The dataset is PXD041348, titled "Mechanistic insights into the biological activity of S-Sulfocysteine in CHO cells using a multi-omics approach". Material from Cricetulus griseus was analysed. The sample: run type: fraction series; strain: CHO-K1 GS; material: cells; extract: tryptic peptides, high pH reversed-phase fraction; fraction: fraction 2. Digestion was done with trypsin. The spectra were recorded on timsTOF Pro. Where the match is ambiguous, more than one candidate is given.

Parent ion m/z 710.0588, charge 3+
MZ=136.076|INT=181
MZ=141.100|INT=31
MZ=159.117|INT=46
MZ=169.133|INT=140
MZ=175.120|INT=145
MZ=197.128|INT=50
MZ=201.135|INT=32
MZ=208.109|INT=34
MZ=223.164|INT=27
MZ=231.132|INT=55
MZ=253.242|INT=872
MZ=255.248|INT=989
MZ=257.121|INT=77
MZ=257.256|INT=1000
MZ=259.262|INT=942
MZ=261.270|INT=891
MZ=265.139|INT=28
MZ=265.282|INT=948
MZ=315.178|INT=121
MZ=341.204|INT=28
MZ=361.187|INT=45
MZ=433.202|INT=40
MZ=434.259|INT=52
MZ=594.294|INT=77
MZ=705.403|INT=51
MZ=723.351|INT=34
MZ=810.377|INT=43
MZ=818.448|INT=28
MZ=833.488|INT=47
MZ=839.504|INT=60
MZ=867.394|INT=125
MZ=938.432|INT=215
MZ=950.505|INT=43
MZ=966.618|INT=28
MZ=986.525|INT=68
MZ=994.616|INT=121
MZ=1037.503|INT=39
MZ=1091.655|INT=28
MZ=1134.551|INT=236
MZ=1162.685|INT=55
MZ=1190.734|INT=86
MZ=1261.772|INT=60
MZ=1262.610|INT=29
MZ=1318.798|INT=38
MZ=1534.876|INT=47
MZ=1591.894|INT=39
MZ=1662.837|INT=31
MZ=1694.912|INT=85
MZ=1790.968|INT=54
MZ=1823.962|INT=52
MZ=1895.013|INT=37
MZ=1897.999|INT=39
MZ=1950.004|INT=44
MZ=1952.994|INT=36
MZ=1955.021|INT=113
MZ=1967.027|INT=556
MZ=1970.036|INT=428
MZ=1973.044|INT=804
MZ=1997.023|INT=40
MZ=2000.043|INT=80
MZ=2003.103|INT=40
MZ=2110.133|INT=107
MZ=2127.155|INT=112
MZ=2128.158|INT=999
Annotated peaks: 136.076 Y immonium, 175.120 y1, 434.259 b1, 594.294 y5, 723.351 y6, 810.377 y7, 867.394 y8, 938.432 y9, 966.618 a3, 994.616 b3, 1037.503 y10, 1091.655 b4, 1134.551 y11, 1190.734 b5, 1261.772 b6, 1262.610 y12, 1318.798 b7, 1534.876 b9, 1591.894 b10, 1694.912 y13, 1790.968 b12, 2128.158 precursor
Assignment: (tmtpro)-EK(tmtpro)QPVAGSEGAQYR
Posterior probability: 0.90
Mods: a TMTpro tag on the N-terminus and a TMTpro tag on K2
Share of listed intensity explained: 23%
Bonds covered: 12 of 13
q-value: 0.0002
Source protein: Testin (Tes, A0A9J7KEE1)
Observed mass: 2127.155 Da
Residues whose order the peaks leave open: A11-Q12